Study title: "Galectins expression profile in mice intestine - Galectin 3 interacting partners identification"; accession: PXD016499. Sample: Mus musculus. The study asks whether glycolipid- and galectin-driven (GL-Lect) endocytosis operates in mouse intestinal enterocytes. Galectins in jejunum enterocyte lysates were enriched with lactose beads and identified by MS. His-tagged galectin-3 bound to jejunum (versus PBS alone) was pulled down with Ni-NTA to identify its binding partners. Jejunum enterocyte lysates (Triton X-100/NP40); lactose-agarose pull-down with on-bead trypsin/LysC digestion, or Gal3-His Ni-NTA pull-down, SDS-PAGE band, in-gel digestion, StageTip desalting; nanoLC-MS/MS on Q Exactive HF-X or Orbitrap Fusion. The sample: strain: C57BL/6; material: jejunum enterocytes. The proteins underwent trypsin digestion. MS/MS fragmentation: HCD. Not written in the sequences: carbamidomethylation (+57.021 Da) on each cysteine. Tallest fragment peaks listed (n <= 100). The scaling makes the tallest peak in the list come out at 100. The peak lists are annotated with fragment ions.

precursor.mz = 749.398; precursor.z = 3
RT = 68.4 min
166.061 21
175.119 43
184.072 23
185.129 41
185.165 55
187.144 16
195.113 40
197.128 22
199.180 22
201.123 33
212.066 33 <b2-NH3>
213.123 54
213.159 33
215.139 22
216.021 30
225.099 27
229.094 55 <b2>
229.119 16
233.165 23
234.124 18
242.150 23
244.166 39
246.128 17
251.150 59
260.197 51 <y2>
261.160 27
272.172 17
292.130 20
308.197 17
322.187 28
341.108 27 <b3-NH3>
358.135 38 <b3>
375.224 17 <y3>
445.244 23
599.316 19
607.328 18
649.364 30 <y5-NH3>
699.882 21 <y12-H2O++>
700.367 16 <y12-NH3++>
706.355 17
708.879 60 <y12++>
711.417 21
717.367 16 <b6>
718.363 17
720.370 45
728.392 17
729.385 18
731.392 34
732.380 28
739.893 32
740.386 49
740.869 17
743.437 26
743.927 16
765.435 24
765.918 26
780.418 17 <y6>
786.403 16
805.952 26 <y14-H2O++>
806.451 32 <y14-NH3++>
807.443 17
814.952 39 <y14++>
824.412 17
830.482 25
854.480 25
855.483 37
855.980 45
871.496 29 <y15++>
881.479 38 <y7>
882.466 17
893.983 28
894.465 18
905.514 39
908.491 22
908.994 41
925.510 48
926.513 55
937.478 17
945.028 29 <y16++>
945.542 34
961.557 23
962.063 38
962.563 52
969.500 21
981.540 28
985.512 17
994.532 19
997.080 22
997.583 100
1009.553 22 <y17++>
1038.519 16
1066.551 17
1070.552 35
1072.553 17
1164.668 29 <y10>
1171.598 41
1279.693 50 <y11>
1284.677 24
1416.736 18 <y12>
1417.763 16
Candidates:
1. NNEFIVIHN(deam)GIITNYKDLK, probability 0.99
Formula: C102H160N26O31 | Intensity explained: 24% | Source protein: Glutamine--fructose-6-phosphate aminotransferase [isomerizing] 1 (Gfpt1, P47856) | Precursor neutral mass: 2245.172 Da